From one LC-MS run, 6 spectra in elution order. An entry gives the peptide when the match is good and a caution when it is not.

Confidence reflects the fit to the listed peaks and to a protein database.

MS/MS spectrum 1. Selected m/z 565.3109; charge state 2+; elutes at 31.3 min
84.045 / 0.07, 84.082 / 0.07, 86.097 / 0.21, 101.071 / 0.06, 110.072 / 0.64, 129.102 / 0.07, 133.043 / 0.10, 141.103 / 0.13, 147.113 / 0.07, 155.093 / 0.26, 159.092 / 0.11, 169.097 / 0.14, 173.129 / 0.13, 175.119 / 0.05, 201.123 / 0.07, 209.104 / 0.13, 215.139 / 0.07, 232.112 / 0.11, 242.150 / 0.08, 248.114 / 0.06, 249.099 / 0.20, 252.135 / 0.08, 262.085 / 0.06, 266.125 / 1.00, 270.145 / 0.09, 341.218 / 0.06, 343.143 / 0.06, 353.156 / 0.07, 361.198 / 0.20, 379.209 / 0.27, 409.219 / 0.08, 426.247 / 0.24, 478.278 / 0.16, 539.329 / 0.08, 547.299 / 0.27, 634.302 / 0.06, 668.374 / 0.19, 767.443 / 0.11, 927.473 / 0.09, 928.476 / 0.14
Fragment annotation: y1 +K at 147.113 | y6 at 634.302 | b2 +PA at 169.097 | b3 +T at 270.145 | y1-H2O at 129.102 | b3-H2O at 252.135 | a2 at 141.103 | a3 at 242.150 | E-H2O immonium at 84.045 | K-NH3 immonium at 84.082 | L/I immonium at 86.097
Matches:
1. PATLLGVSDEK	65%
2. other	35%

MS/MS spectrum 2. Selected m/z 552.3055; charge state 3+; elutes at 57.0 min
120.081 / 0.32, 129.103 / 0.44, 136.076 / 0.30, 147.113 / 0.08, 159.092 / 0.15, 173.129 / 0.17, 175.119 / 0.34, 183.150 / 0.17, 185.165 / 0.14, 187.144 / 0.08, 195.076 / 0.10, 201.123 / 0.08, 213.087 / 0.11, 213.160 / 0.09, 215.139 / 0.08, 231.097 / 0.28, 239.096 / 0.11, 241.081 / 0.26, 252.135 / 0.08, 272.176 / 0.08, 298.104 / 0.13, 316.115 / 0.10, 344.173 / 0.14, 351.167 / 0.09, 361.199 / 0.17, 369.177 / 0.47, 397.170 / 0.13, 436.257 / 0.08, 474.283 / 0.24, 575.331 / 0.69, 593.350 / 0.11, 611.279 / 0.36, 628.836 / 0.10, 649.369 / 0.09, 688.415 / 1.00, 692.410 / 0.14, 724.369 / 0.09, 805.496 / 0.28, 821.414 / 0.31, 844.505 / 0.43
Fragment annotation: y1 +R at 175.119 | y5 at 611.279 | y6 +I at 724.369 | y7 +P at 821.414 | y12 2+ at 628.836 | b2 +VL at 213.160 | b7 at 649.369 | a2 at 185.165 | internal PPG at 252.135 | internal PPGLA at 436.257 | F immonium at 120.081
Matches:
1. VLNAPPGLAPISFSDR picked at isotope +1	90%
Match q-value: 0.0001

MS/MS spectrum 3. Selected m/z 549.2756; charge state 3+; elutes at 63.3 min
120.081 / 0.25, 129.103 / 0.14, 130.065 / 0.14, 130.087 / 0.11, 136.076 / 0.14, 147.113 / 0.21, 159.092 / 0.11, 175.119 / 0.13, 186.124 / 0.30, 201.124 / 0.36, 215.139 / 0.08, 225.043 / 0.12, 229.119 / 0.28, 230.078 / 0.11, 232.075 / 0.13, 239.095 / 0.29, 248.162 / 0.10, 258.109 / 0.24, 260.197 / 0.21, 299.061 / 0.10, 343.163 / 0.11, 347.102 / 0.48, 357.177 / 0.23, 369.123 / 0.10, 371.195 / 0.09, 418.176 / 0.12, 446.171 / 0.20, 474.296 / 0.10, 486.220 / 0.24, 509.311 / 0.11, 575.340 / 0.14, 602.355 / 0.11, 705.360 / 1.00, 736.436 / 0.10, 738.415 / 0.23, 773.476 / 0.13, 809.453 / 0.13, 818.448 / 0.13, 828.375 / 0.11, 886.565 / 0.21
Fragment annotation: y1 +K at 147.113 | y2 +L at 260.197 | y4 +DV at 474.296 | y5 +Q at 602.355 | y6 +C at 705.360 | y7 +I at 818.448 | b2 +VE at 229.119 | b3 +Q at 357.177 | b4 +E at 486.220 | b7 +LND at 828.375 | y1-H2O at 129.103 | y1-NH3 at 130.087 | a2 at 201.124 | internal ND at 230.078 | internal CQ at 232.075 | internal EQ at 258.109 | internal LND at 343.163 | internal CQD at 347.102 | internal QEL at 371.195 | internal NDIC at 446.171
Matches:
1. VEQELNDICQDVLK	99%
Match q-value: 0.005

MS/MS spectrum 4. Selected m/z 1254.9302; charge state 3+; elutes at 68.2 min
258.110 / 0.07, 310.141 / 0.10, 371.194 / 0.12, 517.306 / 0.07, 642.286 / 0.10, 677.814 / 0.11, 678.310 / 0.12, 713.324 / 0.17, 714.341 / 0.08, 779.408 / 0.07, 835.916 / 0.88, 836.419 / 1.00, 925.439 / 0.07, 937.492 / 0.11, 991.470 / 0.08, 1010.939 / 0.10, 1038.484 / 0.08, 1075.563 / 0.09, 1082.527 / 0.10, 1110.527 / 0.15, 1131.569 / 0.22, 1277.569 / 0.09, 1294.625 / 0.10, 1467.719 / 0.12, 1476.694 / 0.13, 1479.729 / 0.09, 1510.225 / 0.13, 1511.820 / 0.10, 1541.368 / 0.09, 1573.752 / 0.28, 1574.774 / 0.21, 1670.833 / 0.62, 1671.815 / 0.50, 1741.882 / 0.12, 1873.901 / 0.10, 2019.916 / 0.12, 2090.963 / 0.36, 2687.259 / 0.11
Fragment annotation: y5 at 517.306 | y9 at 937.492 | y11 +GH at 1131.569 | y14 +DMV at 1476.694 | y15 +P at 1573.752 | y16 +P at 1670.833 | y16 2+ at 835.916 | y17 +A at 1741.882 | b10 at 1110.527 | b12 2+ +PF at 677.814 | b13 +I at 1467.719 | b17 at 2019.916 | b18 +A at 2090.963 | b24 at 2687.259 | a10 at 1082.527 | internal EQ at 258.110 | internal PPD at 310.141 | internal IEQ at 371.194 | b12 2+ M+1 at 678.310 | y16 2+ M+1 at 836.419
Matches:
1. MIEQLEAGTHPFIMC[+57.0215]NFAPPDMVGHTGVYEAAVK picked at isotope +2	90%
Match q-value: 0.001

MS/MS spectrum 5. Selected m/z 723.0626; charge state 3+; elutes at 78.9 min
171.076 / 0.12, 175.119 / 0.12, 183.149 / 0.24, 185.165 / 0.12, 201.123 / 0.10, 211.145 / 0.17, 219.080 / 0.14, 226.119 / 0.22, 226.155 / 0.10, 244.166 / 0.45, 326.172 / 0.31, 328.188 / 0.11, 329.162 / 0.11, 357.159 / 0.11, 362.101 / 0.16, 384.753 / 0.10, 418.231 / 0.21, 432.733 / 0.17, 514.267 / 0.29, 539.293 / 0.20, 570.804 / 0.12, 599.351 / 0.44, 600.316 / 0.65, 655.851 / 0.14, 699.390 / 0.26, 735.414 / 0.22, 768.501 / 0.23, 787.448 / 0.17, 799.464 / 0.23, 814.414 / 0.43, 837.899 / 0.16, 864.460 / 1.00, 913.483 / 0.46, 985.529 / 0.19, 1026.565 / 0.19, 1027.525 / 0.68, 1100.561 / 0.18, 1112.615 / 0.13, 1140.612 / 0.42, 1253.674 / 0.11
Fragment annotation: y2 +PK at 244.166 | y6 at 600.316 | y7 +V at 699.390 | y8 +D at 814.414 | y9 +V at 913.483 | y10 +L at 1026.565 | b3 +N[+0.9840]GR at 329.162 | b5 +PL at 539.293 | b7 +PV at 735.414 | b8 +E at 864.460 | b8 2+ at 432.733 | b9 +Y at 1027.525 | b9 2+ at 514.267 | b10 +L at 1140.612 | b10 2+ at 570.804 | b11 +L at 1253.674 | y2-H2O at 226.155 | a10 at 1112.615 | internal PL-CO at 183.149 | internal PL at 211.145 | internal PAG at 226.119 | internal PVE at 326.172 | internal LVD at 328.188 | internal PAGM at 357.159
Matches:
1. N[+0.9840]GRPLPVEYLLVDVPAGMPK picked at isotope +1	90%

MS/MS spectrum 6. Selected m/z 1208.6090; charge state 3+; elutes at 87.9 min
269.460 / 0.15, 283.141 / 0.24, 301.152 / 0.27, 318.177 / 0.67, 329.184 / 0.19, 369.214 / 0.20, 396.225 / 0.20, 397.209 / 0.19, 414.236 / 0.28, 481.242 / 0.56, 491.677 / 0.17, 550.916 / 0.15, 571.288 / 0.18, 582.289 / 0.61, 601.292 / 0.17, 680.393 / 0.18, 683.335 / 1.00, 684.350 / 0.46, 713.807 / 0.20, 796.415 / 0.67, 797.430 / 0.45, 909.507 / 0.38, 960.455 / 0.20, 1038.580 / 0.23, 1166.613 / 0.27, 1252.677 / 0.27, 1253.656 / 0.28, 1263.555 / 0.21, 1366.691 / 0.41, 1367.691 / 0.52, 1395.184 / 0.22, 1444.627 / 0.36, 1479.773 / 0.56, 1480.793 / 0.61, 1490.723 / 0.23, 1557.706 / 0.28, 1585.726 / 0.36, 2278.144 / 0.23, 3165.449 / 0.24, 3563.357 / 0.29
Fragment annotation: y3 +GNK at 318.177 | y4 +Y at 481.242 | y5 +T at 582.289 | y6 +T at 683.335 | y7 +L at 796.415 | y8 +I at 909.507 | y12 at 1366.691 | y13 +L at 1479.773 | b3 +QTA at 301.152 | b4 +I at 414.236 | b14 at 1444.627 | b15 +I at 1557.706 | b3-H2O at 283.141 | b4-H2O at 396.225 | b4-NH3 at 397.209 | b6-NH3 at 601.292 | b10-H2O at 960.455 | b13-H2O at 1263.555 | internal LSQ at 329.184 | y12 M+1 at 1367.691
Matches:
1. QTAIFGGDSTDSTYIGSLSQILNSQQILTTYGNK picked at isotope +2	80%
2. other	20%

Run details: The enzyme used for digestion was trypsin. Fragmented by HCD.